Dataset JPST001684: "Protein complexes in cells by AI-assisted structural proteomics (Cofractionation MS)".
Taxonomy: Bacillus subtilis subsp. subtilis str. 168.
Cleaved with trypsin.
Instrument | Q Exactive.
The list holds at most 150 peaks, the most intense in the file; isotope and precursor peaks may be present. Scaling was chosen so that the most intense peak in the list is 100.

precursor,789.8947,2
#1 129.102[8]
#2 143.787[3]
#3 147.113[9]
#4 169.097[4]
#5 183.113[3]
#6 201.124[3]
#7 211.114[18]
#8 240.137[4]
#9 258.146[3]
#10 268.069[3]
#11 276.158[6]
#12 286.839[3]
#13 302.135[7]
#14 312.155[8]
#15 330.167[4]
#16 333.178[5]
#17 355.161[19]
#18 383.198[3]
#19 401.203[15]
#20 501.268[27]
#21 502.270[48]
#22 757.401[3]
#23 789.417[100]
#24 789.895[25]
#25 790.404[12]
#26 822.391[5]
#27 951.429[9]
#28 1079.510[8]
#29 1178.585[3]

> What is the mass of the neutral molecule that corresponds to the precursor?
1577.775 Da, calculated as (m/z − 1.00728) × 2.

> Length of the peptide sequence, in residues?
Peptide length = 15 residues.

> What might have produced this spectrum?
VTEAVKETTGASEEK - firm, 99%

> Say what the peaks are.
[(129.102, "y1-H2O"), (147.113, "y1"), (183.113, "b2-H2O"), (201.124, "b2"), (258.146, "y2-H2O"), (276.158, "y2"), (302.135, "internal TEA"), (312.155, "b3-H2O"), (330.167, "b3"), (383.198, "b4-H2O"), (401.203, "b4"), (757.401, "b7"), (789.895, "p^2"), (822.391, "y8"), (951.429, "y9"), (1079.510, "y10"), (1178.585, "y11")]

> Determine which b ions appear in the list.
b2, b3, b4 and b7.

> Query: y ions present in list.
y1, y2, y8, y9, y10 and y11.